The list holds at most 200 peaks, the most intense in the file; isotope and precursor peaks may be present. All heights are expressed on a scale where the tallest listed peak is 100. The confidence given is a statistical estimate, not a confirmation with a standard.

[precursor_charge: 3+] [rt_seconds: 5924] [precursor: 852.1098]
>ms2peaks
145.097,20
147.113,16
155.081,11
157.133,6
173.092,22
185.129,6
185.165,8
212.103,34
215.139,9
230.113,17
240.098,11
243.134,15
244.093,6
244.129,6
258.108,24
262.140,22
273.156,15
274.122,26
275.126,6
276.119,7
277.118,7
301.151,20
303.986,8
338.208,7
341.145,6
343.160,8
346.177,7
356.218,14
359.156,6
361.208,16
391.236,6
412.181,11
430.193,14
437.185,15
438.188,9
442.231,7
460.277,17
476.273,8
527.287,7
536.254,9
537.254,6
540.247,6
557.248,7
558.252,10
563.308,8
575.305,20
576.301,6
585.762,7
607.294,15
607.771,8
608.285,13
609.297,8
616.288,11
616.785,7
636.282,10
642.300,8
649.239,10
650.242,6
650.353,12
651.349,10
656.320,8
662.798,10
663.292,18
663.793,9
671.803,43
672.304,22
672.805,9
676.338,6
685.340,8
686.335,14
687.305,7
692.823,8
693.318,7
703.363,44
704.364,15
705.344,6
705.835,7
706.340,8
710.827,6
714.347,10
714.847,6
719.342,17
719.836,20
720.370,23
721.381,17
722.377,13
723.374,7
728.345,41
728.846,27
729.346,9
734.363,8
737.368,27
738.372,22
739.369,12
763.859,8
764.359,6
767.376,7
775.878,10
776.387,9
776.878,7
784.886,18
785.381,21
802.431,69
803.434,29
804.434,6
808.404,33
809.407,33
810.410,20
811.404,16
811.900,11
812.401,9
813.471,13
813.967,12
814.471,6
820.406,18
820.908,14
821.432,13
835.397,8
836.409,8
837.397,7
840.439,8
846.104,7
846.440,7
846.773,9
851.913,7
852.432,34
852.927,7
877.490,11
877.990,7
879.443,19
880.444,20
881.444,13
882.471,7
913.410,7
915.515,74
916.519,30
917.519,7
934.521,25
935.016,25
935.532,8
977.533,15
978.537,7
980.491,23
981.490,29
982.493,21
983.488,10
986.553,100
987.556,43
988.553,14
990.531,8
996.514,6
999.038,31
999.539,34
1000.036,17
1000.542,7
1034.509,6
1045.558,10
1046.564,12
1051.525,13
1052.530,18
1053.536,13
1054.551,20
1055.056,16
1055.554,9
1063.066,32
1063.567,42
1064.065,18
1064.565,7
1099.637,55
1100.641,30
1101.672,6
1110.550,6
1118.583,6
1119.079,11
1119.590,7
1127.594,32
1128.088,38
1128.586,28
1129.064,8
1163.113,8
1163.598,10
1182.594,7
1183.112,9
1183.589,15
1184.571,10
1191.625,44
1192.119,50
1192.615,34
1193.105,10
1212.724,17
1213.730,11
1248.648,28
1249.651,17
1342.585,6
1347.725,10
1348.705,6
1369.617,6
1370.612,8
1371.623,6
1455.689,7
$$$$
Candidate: ATGAEQENQREQLLALVQDVVDK
Match probability: 0.99
Competing matches: nothing close
Formula: C107H180N32O40
Calculated monoisotopic mass: 2553.3035 Da
Precursor error: +1.6 ppm
Cleavages seen: 20 of 22
Precursor neutral mass: 2553.308 Da
Order not fixed by the main ion series: A1-T2, R10-E11
Fragment assignments: 145.097: a(2)+ | 147.113: y(1)+ | 155.081: b(2)-H2O+ | 157.133: int. LA-CO | 173.092: b(2)+ | 185.129: int. LA | 212.103: b(3)-H2O+ | 230.113: b(3)+ | 240.098: int. EQ-H2O | 244.093: int. EN | 244.129: y(2)-H2O+ | 258.108: int. EQ | 262.140: y(2)+ | 273.156: a(4)+ | 301.151: b(4)+ | 343.160: int. VQD | 359.156: int. TGAE | 361.208: y(3)+ | 412.181: b(5)-H2O+ | 430.193: b(5)+ | 442.231: int. VQDV | 460.277: y(4)+ | 540.247: b(6)-H2O+ | 558.252: b(6)+ | 575.305: y(5)+ | 607.771: b(11)++ | 662.798: b(12)-H2O++ | 663.292: b(12)-NH3++ | 663.793: b(12)-NH3++ isotope | 671.803: b(12)++ | 672.304: b(12)++ isotope | 672.805: b(12)++ 2nd isotope | 686.335: y(6)-NH3+ | 703.363: y(6)+ | 704.364: y(6)+ isotope | 719.342: b(13)-H2O++ | 719.836: b(13)-NH3++ | 728.345: b(13)++ | 728.846: b(13)++ isotope | 729.346: b(13)++ 2nd isotope | 775.878: b(14)-H2O++ | 776.387: b(14)-H2O++ isotope | 784.886: b(14)++ | 802.431: y(7)+ | 803.434: y(7)+ isotope | 804.434: y(7)+ 2nd isotope | 813.471: y(14)++ | 813.967: y(14)++ isotope | 814.471: y(14)++ 2nd isotope | 820.406: b(15)++ | 820.908: b(15)++ isotope | 846.104: precursor-H2O+++ | 846.440: precursor-H2O+++ isotope | 846.773: precursor-H2O+++ 2nd isotope | 877.490: y(15)++ | 877.990: y(15)++ isotope | 915.515: y(8)+ | 916.519: y(8)+ isotope | 917.519: y(8)+ 2nd isotope | 934.521: y(16)++ | 935.016: y(16)++ isotope | 986.553: y(9)+ | 987.556: y(9)+ isotope | 988.553: y(9)+ 2nd isotope | 990.531: y(17)-NH3++ | 999.038: y(17)++ | 999.539: y(17)++ isotope | 1000.036: y(17)++ 2nd isotope | 1000.542: y(17)++ 3rd isotope | 1054.551: y(18)-NH3++ | 1055.056: y(18)-NH3++ isotope | 1055.554: y(18)-NH3++ 2nd isotope | 1063.066: y(18)++ | 1063.567: y(18)++ isotope | 1064.065: y(18)++ 2nd isotope | 1064.565: y(18)++ 3rd isotope | 1099.637: y(10)+ | 1100.641: y(10)+ isotope | 1118.583: y(19)-H2O++ | 1119.079: y(19)-NH3++ | 1119.590: y(19)-NH3++ isotope | 1127.594: y(19)++ | 1128.088: y(19)++ isotope | 1128.586: y(19)++ 2nd isotope | 1163.113: y(20)++ | 1183.112: y(21)-NH3++ | 1191.625: y(21)++ | 1192.119: y(21)++ isotope | 1192.615: y(21)++ 2nd isotope | 1212.724: y(11)+ | 1213.730: y(11)+ isotope | 1455.689: b(13)+
Apparently also in the isolation window: LC[Carbamidomethyl]YVALDFEQEMATAASSSSLEK/3 at m/z 850.73, with 274.122: b(2)+ | 437.185: b(3)+ | 476.273: y(4)+ | 536.254: b(4)+ | 563.308: y(5)+ | 607.294: b(5)+ | 737.368: y(7)+ | 808.404: y(8)+ | 835.397: b(7)+ | 879.443: y(9)+ | 980.491: y(10)+ | 1051.525: y(11)+

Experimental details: The sample material stems from Bos taurus. Experimental condition: material: testes parenchyma. Protein cleavage by trypsin. Run on Q Exactive, fragmented with HCD.